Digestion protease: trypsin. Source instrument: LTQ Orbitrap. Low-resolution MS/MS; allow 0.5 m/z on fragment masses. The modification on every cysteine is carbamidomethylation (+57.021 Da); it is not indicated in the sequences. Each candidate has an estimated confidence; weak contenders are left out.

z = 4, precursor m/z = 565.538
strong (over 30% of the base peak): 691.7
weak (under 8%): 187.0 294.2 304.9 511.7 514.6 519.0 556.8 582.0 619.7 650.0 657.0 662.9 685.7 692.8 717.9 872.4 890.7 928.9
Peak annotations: 872.4 y14++; 582.0 y14+++; 691.7 y17+++
Putative peptide: SVSELPIMHQDWLN[Deamidated]GKEFK
ID confidence: moderate
Close rivals: SVSELPIMHQ[Deamidated]DWLNGKEFK - very weak
Localization is not certain.
Observed mass: 2258.123 Da